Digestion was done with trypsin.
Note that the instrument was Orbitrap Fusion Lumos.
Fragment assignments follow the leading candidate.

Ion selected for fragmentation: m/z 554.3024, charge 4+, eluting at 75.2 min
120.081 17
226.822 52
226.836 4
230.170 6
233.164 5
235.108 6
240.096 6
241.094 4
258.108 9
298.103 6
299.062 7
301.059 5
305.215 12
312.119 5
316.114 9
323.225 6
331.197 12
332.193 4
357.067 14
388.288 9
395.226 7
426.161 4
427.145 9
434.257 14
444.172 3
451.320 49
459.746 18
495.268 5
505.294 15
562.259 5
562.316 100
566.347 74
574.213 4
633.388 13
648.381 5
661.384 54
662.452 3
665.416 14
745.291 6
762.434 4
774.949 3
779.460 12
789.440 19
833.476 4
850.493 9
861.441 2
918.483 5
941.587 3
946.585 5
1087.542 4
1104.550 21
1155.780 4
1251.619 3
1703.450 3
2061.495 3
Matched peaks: y_1 451.320; y_2 566.347; y_3 665.416; y_4 779.460; y_5 850.493; b_1 434.257; b_2 505.294; b_3 562.316; b_4 661.384; b_5 789.440; b_6 918.483; b_8 1104.550; b_9 1251.619; y_4-NH3 762.434; y_5-NH3 833.476; a_4 633.388; int(QE-H2O) 240.096; int(QE) 258.108; int(EAD-H2O) 298.103; int(EAD) 316.114; int(QEAD) 444.172; imm F 120.081; whole tag 305.215
Likeliest peptide: [+304.2071]-EAGVQEADFLANVDK[+304.2071] - 99%
Chemical formula: C85[13C]14H158N20[15N]4O32; Calculated mass: 2213.1825 Da; Precursor mass error: -0.9 ppm; Matched intensity: 67%; Cleavages seen: 13 of 14; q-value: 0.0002; Precursor neutral mass: 2213.180 Da; Residues the ladder does not order: A7-D8